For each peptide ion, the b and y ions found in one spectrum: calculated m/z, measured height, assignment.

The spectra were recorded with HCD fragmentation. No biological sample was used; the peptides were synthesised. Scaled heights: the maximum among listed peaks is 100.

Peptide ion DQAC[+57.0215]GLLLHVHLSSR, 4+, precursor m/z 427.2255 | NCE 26
175.12 = 2 <y_1+> / 231.64 = 3 <y_4++> / 244.09 = 33 <b_2+> / 262.15 = 3 <y_2+>
279.16 = 2 <y_7+++> / 300.17 = 6 <y_5++> / 315.13 = 5 <b_3+> / 316.85 = 5 <y_8+++>
349.18 = 16 <y_3+> / 349.70 = 6 <y_6++> / 354.55 = 18 <y_9+++> / 392.24 = 7 <y_10+++>
411.25 = 19 <y_11+++> / 418.23 = 46 <y_7++> / 462.27 = 14 <y_4+> / 464.59 = 58 <y_12+++>
474.77 = 54 <y_8++> / 488.27 = 25 <y_13+++> / 531.31 = 67 <y_9++> / 532.18 = 5 <b_5+>
587.86 = 16 <y_10++> / 599.33 = 27 <y_5+> / 616.37 = 100 <y_11++> / 645.27 = 4 <b_6+>
696.38 = 12 <y_12++> / 698.39 = 18 <y_6+> / 835.45 = 9 <y_7+> / 948.54 = 2 <y_8+>

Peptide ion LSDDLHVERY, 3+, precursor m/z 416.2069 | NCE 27
182.08 = 1 <y_1+> / 201.12 = 4 <b_2+> / 338.18 = 3 <y_2+> / 352.18 = 22 <y_5++>
408.72 = 14 <y_6++> / 431.18 = 2 <b_4+> / 466.24 = 11 <y_7++> / 467.22 = 11 <y_3+>
523.75 = 21 <y_8++> / 566.29 = 26 <y_4+> / 567.26 = 100 <y_9++> / 703.35 = 23 <y_5+>
816.44 = 3 <y_6+> / 931.46 = 3 <y_7+>

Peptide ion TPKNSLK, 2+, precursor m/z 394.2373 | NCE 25
147.11 = 33 <y_1+> / 199.11 = 9 <b_2+> / 260.20 = 3 <y_2+> / 295.19 = 14 <y_5++>
343.71 = 100 <y_6++> / 347.23 = 3 <y_3+> / 441.25 = 3 <b_4+> / 461.27 = 14 <y_4+>
528.28 = 10 <b_5+> / 589.37 = 29 <y_5+> / 641.36 = 21 <b_6+> / 686.42 = 17 <y_6+>

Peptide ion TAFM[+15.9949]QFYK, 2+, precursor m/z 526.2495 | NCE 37
147.11 = 66 <y_1+> / 173.09 = 100 <b_2+> / 293.16 = 2 <y_4++> / 310.18 = 73 <y_2+>
320.16 = 13 <b_3+> / 366.67 = 2 <y_5++> / 440.21 = 12 <y_6++> / 457.24 = 61 <y_3+>
467.20 = 6 <b_4+> / 585.30 = 46 <y_4+> / 732.34 = 53 <y_5+> / 879.41 = 46 <y_6+>
950.44 = 8 <y_7+>

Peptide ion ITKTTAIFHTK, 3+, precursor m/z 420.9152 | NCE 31
248.16 = 43 <y_2+> / 385.22 = 91 <y_3+> / 532.29 = 100 <y_4+> / 616.37 = 17 <b_6+>
645.37 = 41 <y_5+> / 716.41 = 38 <y_6+> / 817.46 = 40 <y_7+> / 918.50 = 79 <y_8+>

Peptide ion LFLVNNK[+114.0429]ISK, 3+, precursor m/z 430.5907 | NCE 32
147.11 = 27 <y_1+> / 234.14 = 80 <y_2+> / 261.16 = 100 <b_2+> / 347.23 = 47 <y_3+>
352.21 = 3 <y_5++> / 374.24 = 22 <b_3+> / 409.23 = 4 <y_6++> / 458.76 = 6 <y_7++>
473.31 = 2 <b_4+> / 515.31 = 4 <y_8++> / 588.84 = 2 <y_9++> / 589.37 = 23 <y_4+>
703.41 = 30 <y_5+> / 817.45 = 85 <y_6+> / 916.52 = 47 <y_7+> / 1029.61 = 4 <y_8+>

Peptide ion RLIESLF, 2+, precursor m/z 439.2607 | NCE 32
166.09 = 92 <y_1+> / 270.19 = 3 <b_2+> / 279.17 = 5 <y_2+> / 383.28 = 12 <b_3+>
512.32 = 33 <b_4+> / 599.35 = 100 <b_5+> / 712.44 = 51 <b_6+>

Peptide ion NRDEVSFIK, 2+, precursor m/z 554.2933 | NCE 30
147.11 = 60 <y_1+> / 260.20 = 22 <y_2+> / 271.15 = 3 <b_2+> / 351.16 = 5 <b_6++>
386.18 = 3 <b_3+> / 407.27 = 6 <y_3+> / 494.30 = 8 <y_4+> / 515.22 = 6 <b_4+>
593.37 = 3 <y_5+> / 614.29 = 11 <b_5+> / 701.32 = 35 <b_6+> / 722.41 = 3 <y_6+>
837.44 = 4 <y_7+> / 848.39 = 100 <b_7+> / 961.47 = 55 <b_8+>

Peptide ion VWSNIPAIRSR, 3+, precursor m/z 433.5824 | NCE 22
286.15 = 11 <b_2+> / 350.22 = 3 <y_6++> / 406.76 = 2 <y_7++> / 463.78 = 5 <y_8++>
507.30 = 100 <y_9++> / 600.34 = 26 <y_10++> / 699.43 = 1 <y_6+>